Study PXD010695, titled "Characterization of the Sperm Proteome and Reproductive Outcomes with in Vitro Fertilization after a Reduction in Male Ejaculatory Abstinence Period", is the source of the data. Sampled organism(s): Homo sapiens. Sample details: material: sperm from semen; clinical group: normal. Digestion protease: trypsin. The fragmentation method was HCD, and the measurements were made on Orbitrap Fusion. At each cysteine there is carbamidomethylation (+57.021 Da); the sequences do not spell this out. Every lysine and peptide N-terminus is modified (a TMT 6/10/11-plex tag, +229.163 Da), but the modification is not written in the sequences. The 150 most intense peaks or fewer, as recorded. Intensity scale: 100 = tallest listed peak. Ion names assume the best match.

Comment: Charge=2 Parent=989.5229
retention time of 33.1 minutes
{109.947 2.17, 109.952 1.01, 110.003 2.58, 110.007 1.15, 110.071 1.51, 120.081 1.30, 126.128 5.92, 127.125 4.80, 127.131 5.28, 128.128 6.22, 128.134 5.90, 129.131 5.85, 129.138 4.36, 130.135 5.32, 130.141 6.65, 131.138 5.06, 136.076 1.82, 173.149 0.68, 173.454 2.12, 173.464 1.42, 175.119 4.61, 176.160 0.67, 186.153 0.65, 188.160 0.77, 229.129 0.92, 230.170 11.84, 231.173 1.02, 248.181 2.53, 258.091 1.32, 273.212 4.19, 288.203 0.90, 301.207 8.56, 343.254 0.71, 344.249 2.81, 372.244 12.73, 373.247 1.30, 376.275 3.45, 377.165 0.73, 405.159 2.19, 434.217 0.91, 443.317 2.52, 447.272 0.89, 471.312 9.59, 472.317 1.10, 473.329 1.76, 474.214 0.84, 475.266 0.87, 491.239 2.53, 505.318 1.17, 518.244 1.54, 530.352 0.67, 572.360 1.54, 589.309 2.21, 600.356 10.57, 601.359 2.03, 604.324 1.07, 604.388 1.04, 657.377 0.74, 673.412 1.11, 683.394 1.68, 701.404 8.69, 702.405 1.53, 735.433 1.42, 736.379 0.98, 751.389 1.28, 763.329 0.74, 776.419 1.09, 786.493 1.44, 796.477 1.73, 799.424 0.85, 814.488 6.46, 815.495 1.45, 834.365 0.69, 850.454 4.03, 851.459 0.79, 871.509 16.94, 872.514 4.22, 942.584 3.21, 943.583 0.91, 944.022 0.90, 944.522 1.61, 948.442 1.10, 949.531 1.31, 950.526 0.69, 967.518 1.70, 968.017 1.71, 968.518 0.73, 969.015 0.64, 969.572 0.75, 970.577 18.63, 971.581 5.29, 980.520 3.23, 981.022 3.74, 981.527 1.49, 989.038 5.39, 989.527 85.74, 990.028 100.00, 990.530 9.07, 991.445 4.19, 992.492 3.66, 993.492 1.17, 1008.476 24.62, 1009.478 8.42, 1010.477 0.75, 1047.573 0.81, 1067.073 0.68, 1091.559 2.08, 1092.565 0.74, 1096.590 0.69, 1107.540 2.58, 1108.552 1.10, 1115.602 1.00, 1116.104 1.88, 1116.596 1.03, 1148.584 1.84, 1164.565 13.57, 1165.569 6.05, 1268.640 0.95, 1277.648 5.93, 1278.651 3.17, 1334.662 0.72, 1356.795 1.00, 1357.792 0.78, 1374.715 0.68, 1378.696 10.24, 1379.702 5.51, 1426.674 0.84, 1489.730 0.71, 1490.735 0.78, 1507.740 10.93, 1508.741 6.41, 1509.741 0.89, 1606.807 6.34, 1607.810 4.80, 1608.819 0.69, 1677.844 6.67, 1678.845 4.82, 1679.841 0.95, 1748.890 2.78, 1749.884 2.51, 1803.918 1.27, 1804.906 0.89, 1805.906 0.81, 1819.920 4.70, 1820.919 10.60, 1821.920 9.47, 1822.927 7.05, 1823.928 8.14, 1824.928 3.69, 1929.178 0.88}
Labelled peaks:
- 120.081: imm(F)
- 126.128: tag reporter
- 127.125: tag reporter
- 127.131: tag reporter
- 128.128: tag reporter
- 128.134: tag reporter
- 129.131: tag reporter
- 129.138: tag reporter
- 130.135: tag reporter
- 130.141: tag reporter
- 131.138: tag reporter
- 175.119: y1
- 229.129: y2-NH3
- 230.170: tag ion
- 231.173: tag ion isotope
- 258.091: int(PC)
- 273.212: a1
- 301.207: b1
- 344.249: a2
- 372.244: b2
- 373.247: b2 isotope
- 405.159: int(PCF)
- 434.217: y4
- 443.317: a3
- 471.312: b3
- 472.317: b3 isotope
- 474.214: y5-NH3
- 491.239: y5
- 518.244: int(PCFL)
- 572.360: a4
- 600.356: b4
- 601.359: b4 isotope
- 604.324: y6
- 673.412: a5
- 683.394: b5-H2O
- 701.404: b5
- 702.405: b5 isotope
- 751.389: y7
- 786.493: a6
- 796.477: b6-H2O
- 814.488: b6
- 815.495: b6 isotope
- 871.509: b7
- 872.514: b7 isotope
- 942.584: a8
- 943.583: a8 isotope
- 970.577: b8
- 971.581: b8 isotope
- 980.520: parent-H2O++
- 981.022: parent-H2O++ isotope
- 981.527: parent-H2O++ 2nd isotope
- 989.527: parent++
- 990.028: parent++ isotope
- 990.530: parent++ 2nd isotope
- 991.445: y9-NH3
- 1008.476: y9
- 1009.478: y9 isotope
- 1010.477: y9 2nd isotope
- 1107.540: y10
- 1108.552: y10 isotope
- 1164.565: y11
- 1165.569: y11 isotope
- 1277.648: y12
- 1278.651: y12 isotope
- 1378.696: y13
- 1379.702: y13 isotope
- 1489.730: y14-H2O
- 1490.735: y14-H2O isotope
- 1507.740: y14
- 1508.741: y14 isotope
- 1509.741: y14 2nd isotope
- 1606.807: y15
- 1607.810: y15 isotope
- 1608.819: y15 2nd isotope
- 1677.844: y16
- 1678.845: y16 isotope
- 1679.841: y16 2nd isotope
- 1803.918: b16
Putative peptide: AAVETLGVPCFLGGMAR
Match confidence: 0.99
Modifications: only the fixed ones | Formula: C84[13C]4H145N22[15N]O24S2 | Calculated mass: 1977.0379 Da | Precursor error: -3.4 ppm | Share of listed intensity explained: 81% | Bond coverage: 13 of 16 | Protein: 2-hydroxyacyl-CoA lyase 2 (ILVBL, A1L0T0) | Protein positions: 306-322 | Protein's organism: Homo sapiens | Neutral mass: 1977.031 Da